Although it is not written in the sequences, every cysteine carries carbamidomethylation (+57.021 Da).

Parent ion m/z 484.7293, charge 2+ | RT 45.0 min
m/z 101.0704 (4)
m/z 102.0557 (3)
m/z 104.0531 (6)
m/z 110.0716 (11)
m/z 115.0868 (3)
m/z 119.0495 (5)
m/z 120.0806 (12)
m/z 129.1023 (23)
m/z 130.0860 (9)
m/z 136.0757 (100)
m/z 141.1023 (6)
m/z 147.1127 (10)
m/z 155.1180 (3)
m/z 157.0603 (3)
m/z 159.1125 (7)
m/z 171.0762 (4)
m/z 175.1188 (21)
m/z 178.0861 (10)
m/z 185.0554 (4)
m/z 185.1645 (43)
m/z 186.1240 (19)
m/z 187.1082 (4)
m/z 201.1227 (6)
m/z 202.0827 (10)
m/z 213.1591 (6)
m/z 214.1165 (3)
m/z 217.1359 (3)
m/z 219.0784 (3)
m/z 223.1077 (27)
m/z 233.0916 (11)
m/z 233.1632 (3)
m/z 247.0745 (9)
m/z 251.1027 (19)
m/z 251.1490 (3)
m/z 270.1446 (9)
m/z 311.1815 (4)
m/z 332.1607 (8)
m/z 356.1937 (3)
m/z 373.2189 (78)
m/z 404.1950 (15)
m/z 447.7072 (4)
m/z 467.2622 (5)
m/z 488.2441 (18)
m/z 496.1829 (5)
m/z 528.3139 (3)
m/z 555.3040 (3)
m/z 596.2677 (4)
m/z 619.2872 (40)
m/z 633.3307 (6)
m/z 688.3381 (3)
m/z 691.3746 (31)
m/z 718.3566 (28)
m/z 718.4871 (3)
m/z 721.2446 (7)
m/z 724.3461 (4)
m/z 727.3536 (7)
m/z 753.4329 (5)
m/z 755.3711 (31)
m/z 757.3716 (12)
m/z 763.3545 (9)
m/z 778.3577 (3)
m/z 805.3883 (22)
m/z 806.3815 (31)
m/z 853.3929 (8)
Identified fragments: 104.05 immonium M; 136.08 immonium Y; 159.11 internal SV-28; 175.12 y1; 187.11 internal SV; 219.08 internal MD-28; 223.11 a2; 233.09 b2-18; 247.07 internal MD; 251.10 b2; 332.16 b3-18; 356.19 y3-17; 373.22 y3; 488.24 y4; 619.29 y5; 718.36 y6; 805.39 y7
Suggested sequence: YSVMDPTR (0.99)
PTMs: none

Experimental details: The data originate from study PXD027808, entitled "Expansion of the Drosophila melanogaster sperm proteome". The analysed material came from Drosophila melanogaster. The sample: strain: w1118; material: sperm from seminal vesicles; time: 7 days old; medium: cornmeal medium. The protease used was trypsin. Run on Q Exactive.